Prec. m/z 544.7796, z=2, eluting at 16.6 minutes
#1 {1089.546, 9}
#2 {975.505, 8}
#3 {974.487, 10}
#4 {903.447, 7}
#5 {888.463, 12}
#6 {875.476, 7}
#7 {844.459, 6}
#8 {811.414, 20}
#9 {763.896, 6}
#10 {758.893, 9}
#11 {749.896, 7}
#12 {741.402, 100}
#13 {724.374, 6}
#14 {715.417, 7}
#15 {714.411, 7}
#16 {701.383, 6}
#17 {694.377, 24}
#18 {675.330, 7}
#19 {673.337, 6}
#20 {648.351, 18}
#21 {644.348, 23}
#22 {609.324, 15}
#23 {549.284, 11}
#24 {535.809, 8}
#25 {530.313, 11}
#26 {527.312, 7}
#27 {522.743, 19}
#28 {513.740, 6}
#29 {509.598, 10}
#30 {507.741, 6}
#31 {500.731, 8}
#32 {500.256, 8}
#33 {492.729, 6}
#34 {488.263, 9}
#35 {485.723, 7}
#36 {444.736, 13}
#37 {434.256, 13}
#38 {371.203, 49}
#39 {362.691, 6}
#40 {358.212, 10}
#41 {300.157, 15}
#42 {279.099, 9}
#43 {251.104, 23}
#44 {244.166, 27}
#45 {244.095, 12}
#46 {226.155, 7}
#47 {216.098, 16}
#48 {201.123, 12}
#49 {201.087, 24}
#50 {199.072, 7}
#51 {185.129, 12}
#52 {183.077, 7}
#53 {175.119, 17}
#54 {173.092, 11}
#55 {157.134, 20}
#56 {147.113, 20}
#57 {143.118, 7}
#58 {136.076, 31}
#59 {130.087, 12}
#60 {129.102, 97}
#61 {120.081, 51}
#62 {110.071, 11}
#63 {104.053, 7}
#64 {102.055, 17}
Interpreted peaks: 175.119 [y1], 530.313 [y4], 644.348 [y5], 741.402 [y6], 371.203 [y6²⁺], 888.463 [y7], 444.736 [y7²⁺], 201.087 [b2], 724.374 [y6-NH3], 362.691 [y6-NH3²⁺], 183.077 [b2-H2O], 102.055 [a1], 173.092 [a2], 120.081 [F immonium]
Proposed peptide: EAFPNQNIR (confident)
PTMs: none | Calculated mass: 1087.5411 Da | Observed mass: 1087.545 Da | Residues the ladder does not order: E1-A2, Q6-I8

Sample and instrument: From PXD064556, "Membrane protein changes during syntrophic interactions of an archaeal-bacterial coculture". Species listed for the study: Nitratidesulfovibrio vulgaris str. Hildenborough and Methanococcus maripaludis S2. Sample details: treatment: monoculture; material: whole cells; medium: CCMA medium, anaerobic, 37 °C; time: stationary phase. For digestion, trypsin was used. MS instrument: Orbitrap Exploris 480 | fragmentation: HCD.